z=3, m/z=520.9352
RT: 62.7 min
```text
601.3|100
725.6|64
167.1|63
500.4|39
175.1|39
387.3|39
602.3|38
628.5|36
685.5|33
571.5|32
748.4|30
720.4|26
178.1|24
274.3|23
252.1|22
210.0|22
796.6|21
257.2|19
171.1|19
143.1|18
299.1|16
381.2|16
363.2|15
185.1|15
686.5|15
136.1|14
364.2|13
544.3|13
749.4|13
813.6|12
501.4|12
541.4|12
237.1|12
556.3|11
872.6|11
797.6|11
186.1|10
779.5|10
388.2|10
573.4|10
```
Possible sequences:
#1 H(+57.02)GEYGFQNALIVR (40%)
#2 (+57.02)-HGEYGFQNALIVR (30%)
Localization is not certain.
Precursor neutral mass: 1559.784 Da
Peak assignments for the leading candidate: b5 = 601.3 | a1 = 167.1 | y4 = 500.4 | y1 = 175.1 | y3 = 387.3 | b5 13C = 602.3 | y6 = 685.5 | y5 = 571.5 | b6 = 748.4 | y2 = 274.3 | b2 = 252.1 | y7-NH3 = 796.6 | y2-NH3 = 257.2 | b3 = 381.2 | b3-H2O = 363.2 | y6 13C = 686.5 | imm. Y = 136.1 | b4 = 544.3 | b6 13C = 749.4 | y7 = 813.6 | y4 13C = 501.4 | y7-NH3 13C = 797.6 | y3 13C = 388.2

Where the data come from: Cleavage enzyme: trypsin. How were the ions fragmented? By HCD. The fragment scans are low resolution (about ±0.5 m/z).